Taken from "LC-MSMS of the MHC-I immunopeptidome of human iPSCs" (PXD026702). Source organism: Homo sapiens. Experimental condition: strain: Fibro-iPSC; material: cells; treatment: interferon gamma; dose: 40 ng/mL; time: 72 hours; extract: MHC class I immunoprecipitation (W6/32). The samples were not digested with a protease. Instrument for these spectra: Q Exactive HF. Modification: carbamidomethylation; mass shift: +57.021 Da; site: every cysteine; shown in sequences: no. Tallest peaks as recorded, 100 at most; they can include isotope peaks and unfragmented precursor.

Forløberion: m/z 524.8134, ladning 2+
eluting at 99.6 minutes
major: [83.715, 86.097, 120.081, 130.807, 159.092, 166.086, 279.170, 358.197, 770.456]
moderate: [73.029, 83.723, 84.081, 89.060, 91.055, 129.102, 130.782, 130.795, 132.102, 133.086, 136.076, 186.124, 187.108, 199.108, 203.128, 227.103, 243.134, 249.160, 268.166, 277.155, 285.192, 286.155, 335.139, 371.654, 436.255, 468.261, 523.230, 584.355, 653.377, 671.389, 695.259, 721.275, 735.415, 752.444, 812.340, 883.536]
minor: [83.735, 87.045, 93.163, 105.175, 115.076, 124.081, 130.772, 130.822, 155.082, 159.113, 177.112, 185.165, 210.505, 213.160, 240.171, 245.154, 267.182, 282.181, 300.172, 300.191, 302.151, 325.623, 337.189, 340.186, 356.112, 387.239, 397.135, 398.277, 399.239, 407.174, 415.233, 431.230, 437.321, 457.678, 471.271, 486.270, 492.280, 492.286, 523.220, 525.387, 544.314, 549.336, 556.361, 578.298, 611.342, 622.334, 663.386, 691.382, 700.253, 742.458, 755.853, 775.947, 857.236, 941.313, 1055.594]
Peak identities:
166.086 → y1 +F
279.170 → y2 +L
186.124 → b2 +GK
285.192 → b3 +V
471.271 → b4 +W
584.355 → b5 +L
671.389 → b6 +S
770.456 → b7 +V
883.536 → b8 +L
267.182 → b3-H2O
268.166 → b3-NH3
653.377 → b6-H2O
752.444 → b7-H2O
556.361 → a5
742.458 → a7
159.113 → SV-CO internal
185.165 → VL-CO internal
187.108 → SV internal
213.160 → VL internal
282.181 → LSV-H2O internal
286.155 → VW internal
300.172 → WL internal
300.191 → LSV internal
399.239 → VWL internal
486.270 → VWLS internal
84.081 → imm. K-NH3
86.097 → imm. L/I
120.081 → imm. F
159.092 → imm. W
Matches:
1. GKVWLSVLF (99%)
Mods: none
Mass error: +0.5 ppm
Share of listed intensity explained: 56%
Cleavages seen: 7 of 8
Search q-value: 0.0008
Order taken from the database: G1-K2